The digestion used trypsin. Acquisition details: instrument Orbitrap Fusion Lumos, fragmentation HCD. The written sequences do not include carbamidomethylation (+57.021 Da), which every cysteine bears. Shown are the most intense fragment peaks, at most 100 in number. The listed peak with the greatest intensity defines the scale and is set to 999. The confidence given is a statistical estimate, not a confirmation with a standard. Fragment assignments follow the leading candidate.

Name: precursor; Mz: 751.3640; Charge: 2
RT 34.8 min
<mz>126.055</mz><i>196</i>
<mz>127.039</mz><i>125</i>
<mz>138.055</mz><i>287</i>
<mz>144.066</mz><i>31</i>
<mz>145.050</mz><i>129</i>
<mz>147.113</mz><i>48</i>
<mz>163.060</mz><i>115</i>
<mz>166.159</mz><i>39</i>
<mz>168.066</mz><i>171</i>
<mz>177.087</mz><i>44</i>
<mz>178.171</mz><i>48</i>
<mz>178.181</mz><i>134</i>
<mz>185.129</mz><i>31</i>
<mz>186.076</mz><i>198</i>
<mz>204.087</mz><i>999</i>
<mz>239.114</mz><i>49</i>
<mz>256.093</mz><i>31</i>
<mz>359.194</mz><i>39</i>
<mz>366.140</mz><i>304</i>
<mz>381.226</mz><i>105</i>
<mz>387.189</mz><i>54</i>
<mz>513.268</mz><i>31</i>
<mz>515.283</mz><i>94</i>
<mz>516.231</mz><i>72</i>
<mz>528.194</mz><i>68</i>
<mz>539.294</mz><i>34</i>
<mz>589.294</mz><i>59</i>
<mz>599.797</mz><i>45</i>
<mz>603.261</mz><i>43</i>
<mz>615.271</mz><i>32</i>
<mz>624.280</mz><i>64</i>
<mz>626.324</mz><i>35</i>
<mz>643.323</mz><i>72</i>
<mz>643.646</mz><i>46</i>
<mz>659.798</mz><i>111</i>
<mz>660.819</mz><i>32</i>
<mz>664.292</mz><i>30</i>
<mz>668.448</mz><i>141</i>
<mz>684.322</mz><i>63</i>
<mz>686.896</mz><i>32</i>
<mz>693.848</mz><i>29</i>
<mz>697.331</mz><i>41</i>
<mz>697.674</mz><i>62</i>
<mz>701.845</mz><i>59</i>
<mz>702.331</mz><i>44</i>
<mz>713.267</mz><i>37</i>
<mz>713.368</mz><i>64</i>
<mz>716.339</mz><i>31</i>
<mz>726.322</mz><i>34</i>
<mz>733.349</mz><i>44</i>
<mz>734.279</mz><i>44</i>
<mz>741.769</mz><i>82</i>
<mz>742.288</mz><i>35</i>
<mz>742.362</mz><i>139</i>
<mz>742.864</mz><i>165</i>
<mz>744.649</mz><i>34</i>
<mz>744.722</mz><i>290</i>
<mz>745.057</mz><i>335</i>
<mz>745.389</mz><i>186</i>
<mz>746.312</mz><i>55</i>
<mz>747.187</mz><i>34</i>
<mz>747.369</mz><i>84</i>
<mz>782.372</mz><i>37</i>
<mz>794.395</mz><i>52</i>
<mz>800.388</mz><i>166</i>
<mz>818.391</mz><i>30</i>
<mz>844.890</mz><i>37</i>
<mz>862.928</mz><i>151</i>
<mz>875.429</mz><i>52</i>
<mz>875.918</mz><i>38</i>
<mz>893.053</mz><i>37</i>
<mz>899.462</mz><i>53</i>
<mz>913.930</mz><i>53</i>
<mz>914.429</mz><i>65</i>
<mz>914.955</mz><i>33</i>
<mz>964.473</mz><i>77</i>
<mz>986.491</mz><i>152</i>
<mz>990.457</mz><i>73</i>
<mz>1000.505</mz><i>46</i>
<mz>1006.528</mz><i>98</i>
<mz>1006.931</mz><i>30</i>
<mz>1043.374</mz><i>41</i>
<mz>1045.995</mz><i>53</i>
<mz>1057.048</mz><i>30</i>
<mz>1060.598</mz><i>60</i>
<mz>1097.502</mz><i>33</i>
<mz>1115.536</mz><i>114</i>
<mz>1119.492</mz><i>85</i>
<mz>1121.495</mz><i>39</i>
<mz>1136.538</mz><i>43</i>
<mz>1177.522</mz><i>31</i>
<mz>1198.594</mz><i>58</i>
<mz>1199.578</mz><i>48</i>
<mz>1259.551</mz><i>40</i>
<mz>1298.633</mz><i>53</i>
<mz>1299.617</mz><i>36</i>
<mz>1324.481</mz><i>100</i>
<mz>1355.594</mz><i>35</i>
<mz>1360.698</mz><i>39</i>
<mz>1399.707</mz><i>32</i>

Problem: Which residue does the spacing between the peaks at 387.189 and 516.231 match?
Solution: It works out to 129.042, which fits glutamate (E) (residue mass 129.043).

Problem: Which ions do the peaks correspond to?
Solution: y1 +K 147.113, y3 +PH 381.226, y5 +GT 539.294, y6 +S 626.324, y8 +SS 800.388, y9 +V 899.462, y10 +S 986.491, y11 +E 1115.536, y13(2+) +GL 643.323, y14(2+) +T 693.848, b4 387.189, b5 +E 516.231, b6 +S 603.261, b7 +V 702.331, b12 1121.495, b14 +PH 1355.594, y8-18 782.372, b3-18 256.093, b7-18 684.322, a4 359.194, prec-18(2+) 742.362, prec-18(2+)+i 742.864

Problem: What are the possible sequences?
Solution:
- DTGLESVSSSGTPHK (confidence 99%)

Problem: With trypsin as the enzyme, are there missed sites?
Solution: No missed cleavages.

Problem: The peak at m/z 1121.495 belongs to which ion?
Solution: At m/z 1121.495: b12, corresponding to the first 12 residues (DTGLESVSSSGT), charge 1+.

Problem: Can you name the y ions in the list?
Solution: y1, y3, y5, y6, y8, y9, y10, y11, y13 and y14.

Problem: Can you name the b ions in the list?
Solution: b4, b5, b6, b7, b12 and b14.